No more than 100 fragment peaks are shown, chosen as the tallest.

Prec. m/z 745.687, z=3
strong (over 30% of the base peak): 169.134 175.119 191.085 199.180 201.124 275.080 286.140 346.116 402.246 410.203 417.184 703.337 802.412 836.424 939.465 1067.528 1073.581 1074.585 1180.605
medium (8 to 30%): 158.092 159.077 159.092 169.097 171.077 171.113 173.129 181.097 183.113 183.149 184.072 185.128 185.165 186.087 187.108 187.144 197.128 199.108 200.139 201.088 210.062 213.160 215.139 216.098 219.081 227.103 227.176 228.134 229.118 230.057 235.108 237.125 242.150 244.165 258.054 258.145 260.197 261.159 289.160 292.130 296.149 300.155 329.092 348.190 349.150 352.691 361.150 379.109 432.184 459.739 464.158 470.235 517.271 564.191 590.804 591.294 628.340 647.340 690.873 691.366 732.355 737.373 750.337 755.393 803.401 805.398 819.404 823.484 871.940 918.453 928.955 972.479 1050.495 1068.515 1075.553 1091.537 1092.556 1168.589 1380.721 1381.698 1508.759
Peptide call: SMC[+57.0215]NAYQSIIQHVGEDINR 0.90
Share of listed intensity explained: 40%
Bonds covered: 16 of 18
Order not shown by the fragments: S1-M2, G14-E15
Ions assigned:
mz,ion
158.092,y1-NH3
175.119,y1
191.085,a2
219.081,b2
286.140,int. VGE
289.160,y2
346.116,int. C[+57.0215]NA
349.150,int. NAY
379.109,b3
402.246,y3
470.235,y8++
517.271,y4
564.191,b5
590.804,y10++
647.340,y11++
690.873,y12++
703.337,y6
802.412,y7
836.424,y14++
871.940,y15++
928.955,y16++
939.465,y8
1050.495,y9-NH3
1067.528,y9
1180.605,y10
1380.721,y12
1508.759,y13

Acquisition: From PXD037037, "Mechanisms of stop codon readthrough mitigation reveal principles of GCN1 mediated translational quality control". Species in the dataset: Caenorhabditis elegans and Homo sapiens. Proteins were proteolysed with trypsin. Mass spectrometer: Q Exactive HF. Fragmentation method: HCD.